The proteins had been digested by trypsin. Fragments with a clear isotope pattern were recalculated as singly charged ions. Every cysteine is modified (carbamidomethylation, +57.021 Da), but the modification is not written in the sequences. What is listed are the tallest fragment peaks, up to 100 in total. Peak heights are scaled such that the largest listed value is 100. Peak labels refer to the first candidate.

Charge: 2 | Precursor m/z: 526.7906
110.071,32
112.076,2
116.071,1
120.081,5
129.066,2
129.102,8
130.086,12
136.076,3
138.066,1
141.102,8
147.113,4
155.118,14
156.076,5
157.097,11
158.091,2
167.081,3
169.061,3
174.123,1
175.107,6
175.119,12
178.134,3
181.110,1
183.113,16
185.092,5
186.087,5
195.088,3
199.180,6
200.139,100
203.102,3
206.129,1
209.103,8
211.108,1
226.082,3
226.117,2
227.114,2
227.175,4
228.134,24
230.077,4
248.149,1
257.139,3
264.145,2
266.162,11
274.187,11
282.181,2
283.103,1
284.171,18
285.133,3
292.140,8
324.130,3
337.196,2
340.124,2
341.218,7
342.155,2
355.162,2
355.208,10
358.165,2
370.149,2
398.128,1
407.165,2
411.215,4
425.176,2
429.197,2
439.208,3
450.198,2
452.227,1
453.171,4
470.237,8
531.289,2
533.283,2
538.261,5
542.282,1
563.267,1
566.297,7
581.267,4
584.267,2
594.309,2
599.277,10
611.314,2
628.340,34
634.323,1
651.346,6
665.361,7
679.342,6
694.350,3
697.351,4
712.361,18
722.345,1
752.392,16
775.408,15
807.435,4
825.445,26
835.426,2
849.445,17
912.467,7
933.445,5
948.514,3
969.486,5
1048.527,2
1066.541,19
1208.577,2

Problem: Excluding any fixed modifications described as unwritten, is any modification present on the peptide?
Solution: None to report.

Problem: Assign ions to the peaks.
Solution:
110.071	imm H
129.102	y1-H2O
130.086	y1-NH3
147.113	y1
181.110	int AH-CO
199.180	int IL-CO
200.139	a2
209.103	int AH
211.108	b2-NH3
227.175	int IL
228.134	b2
266.162	y2-H2O
284.171	y2
324.130	int DAH
337.196	y3-H2O
341.218	b3
355.208	y3
429.197	int LEDA
452.227	y4-H2O
453.171	int EDAH
470.237	y4
581.267	y5-H2O
599.277	y5
694.350	y6-H2O
712.361	y6
807.435	y7-H2O
825.445	y7

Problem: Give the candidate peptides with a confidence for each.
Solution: NILLEDAHK
Assignment confidence: 99%

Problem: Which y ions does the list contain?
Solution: y1, y2, y3, y4, y5, y6 and y7.

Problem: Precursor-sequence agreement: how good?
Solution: Taking 526.7904 as the calculated m/z, the error equals +0.4 ppm.

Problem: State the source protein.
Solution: Uncharacterized protein C7orf50 homolog (LOC118272769, A0A9R0EMP3, Spodoptera frugiperda), residues 175 to 183; number of other genes with the same peptide: 1.